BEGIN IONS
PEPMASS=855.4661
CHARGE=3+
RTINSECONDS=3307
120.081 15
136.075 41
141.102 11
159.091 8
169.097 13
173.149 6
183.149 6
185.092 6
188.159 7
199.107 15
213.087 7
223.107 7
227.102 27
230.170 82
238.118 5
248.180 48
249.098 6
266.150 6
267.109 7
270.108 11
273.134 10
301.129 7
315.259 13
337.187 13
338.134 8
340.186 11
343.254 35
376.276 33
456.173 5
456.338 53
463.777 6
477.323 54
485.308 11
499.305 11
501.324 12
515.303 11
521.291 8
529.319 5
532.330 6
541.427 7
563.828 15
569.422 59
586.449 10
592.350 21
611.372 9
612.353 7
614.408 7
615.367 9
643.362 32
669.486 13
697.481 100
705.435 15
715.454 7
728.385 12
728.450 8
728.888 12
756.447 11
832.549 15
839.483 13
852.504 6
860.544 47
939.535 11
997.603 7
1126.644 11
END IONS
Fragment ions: 376.276 (y1 +K(tmt)); 477.323 (y2 +T); 592.350 (y3 +D); 705.435 (y4 +L); 852.504 (y5 +F); 939.535 (y6 +S); 343.254 (b1 +(tmt)-L); 456.338 (b2 +L); 569.422 (b3 +I); 697.481 (b4 +Q); 860.544 (b5 +Y); 997.603 (b6 +H); 499.305 (b6++); 1126.644 (b7 +E); 563.828 (b7++); 612.353 (b8++ +P); 315.259 (a1); 541.427 (a3); 669.486 (a4); 832.549 (a5); 199.107 (int. EP-CO); 227.102 (int. EP); 249.098 (int. HE-H2O); 267.109 (int. HE); 273.134 (int. YH-CO); 301.129 (int. YH); 340.186 (int. PEL); 120.081 (F immonium); 136.075 (Y immonium); 230.170 (whole tag)
Sequence: (tmt)-LLIQYHEPELC(cam)SFLDTK(tmt) - 99%
Mods: a TMT 6/10/11-plex tag on the N-terminus, carbamidomethylation on C11 and a TMT 6/10/11-plex tag on K17 | Chemical formula: C112[13C]8H188N24[15N]2O33S | Calculated monoisotopic mass: 2563.3762 Da | Explained intensity: 68% | Bonds covered: 14 of 16 | Source protein: TBC1 domain family member 23 (Tbc1d23, D4AAH9) | Residues: 173-189 | Observed mass: 2563.376 Da | Order taken from the database: E9-C11

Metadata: Sample from Rattus norvegicus. The sample: material: whole brain. Protein cleavage by trypsin. Instrument and fragmentation method: Orbitrap Fusion, HCD.